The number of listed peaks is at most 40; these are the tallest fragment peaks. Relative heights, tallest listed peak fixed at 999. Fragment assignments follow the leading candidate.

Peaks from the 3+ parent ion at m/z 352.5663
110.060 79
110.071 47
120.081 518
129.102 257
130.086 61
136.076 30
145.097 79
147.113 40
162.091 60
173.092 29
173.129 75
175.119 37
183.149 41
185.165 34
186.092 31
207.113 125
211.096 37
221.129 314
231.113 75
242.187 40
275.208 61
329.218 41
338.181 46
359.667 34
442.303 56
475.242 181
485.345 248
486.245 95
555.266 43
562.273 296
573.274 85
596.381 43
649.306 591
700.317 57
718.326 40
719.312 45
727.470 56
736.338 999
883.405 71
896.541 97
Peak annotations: 147.113 = y1 +K; 275.208 = y2 +K; 485.345 = y4 +PL; 727.470 = y6 +IE; 329.218 = b3 +KTV; 442.303 = b4 +I; 129.102 = y1-H2O; 130.086 = y1-NH3; 596.381 = y5-H2O
Best candidate: KTVIEPLKK
Assignment confidence: 0.90
Molecular formula: C49H90N12O13 | Calculated monoisotopic mass: 1054.6750 Da | Mass error: +1.9 ppm | Share of listed intensity explained: 17% | Bond coverage: 5 of 8 | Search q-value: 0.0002 | Source protein: Bridging integrator 3 (BIN3, Q9NQY0) | Position in protein: 105-113 | Taxon: Homo sapiens | Observed mass: 1054.677 Da

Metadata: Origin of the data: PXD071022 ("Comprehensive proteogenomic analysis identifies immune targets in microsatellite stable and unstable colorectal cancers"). Species of origin: Homo sapiens. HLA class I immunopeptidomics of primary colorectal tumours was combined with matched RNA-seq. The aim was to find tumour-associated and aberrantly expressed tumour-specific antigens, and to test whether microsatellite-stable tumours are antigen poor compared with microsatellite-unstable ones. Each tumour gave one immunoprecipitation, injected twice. The sample: material: primary tumor tissue (colon); clinical group: colorectal adenocarcinoma; extract: HLA class I peptides (W6/32 immunoprecipitation). No protease digestion was performed before the peptides were measured. The instrument used was Orbitrap Ascend.